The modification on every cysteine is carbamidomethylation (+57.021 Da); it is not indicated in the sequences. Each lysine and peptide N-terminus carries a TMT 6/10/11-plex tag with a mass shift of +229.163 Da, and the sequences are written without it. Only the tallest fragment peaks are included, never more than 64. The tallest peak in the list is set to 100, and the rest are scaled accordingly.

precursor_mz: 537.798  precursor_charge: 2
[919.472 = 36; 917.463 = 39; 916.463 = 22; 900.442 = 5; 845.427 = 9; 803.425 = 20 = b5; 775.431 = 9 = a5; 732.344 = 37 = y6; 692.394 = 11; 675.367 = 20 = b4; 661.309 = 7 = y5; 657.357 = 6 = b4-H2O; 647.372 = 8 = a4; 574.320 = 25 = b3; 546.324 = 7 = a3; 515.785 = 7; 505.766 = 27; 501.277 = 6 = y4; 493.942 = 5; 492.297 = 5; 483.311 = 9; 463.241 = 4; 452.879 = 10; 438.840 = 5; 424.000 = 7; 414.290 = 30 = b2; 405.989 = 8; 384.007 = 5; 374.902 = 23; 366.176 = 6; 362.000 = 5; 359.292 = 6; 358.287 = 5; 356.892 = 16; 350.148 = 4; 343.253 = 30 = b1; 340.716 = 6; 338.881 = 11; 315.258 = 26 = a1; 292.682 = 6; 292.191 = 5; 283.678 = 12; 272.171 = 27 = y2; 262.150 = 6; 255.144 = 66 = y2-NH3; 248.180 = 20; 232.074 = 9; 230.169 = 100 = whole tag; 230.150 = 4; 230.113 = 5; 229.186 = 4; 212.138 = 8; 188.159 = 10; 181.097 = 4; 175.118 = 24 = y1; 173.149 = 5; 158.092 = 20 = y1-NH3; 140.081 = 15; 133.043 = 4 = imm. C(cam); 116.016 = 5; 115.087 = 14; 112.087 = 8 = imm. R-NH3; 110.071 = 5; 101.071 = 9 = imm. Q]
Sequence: IACTQPR, near certain, 99%
Chemical formula: C42[13C]4H80N13[15N]O13S
Share of listed intensity explained: 53%
Observed mass: 1073.581 Da
Order not fixed by the main ion series: none

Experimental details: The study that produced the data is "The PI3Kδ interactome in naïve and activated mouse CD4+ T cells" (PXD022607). Species sampled: Mus musculus. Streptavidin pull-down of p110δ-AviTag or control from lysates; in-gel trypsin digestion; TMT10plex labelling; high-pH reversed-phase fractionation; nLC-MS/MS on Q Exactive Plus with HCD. Sample details: material: CD4+ T cell blasts; extract: streptavidin affinity purification; mixed: p110δ-AviTag vs control pull-down, unstimulated vs TCR-stimulated. Protease used: trypsin. Measured on Q Exactive Plus (HCD).